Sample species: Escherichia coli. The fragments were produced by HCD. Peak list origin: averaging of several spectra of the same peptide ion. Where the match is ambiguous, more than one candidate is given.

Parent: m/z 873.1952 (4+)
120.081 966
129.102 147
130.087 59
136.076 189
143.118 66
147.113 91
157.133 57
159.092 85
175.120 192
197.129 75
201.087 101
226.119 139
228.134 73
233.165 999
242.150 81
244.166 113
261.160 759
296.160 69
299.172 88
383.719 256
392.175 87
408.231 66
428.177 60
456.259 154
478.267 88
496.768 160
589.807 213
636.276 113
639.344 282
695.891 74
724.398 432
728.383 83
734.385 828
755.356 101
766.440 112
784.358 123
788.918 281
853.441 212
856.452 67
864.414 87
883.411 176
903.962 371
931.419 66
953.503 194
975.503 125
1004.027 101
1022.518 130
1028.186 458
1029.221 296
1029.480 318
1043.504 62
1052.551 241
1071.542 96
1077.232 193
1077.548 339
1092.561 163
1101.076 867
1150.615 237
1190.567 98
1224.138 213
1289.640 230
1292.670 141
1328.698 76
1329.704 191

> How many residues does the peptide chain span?
Residue count: 31.

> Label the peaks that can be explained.
- 233.17: a2+
- 120.08: Imm-F
- 1101.08: y20++
- 734.39: y20+++
- 261.16: b2+
- 1028.19: y28+++
- 724.40: y13++
- 903.96: y16++
- 639.34: y11++
- 788.92: y14++
- 383.72: y7++
- 1052.55: y19++
- 1150.62: y21++
- 1289.64: b11+
- 1224.14: y22++
- 589.81: y10++
- 853.44: y15++
- 953.50: y17++
- 1077.23: y29+++
- 175.12: y1+
- 1092.56: y20-NH3++
- 496.77: y9++
- 456.26: y4+
- 1292.67: y23++
- 226.12: PQ internal
- 975.50: y9-NH3+
- 636.28: PQSDAH internal
- 766.44: y7+
- 1004.03: y18++
- 1190.57: b10+
- 159.09: Imm-W
- 197.13: VP internal
- 695.89: y12++
- 296.16: PPT internal
- 408.23: b3+
- 1043.50: b9+
- 428.18: PQSD internal

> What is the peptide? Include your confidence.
{"LFFPQSDAHFVPPTVTEEGIVWPEGPRPPSR": "99%"}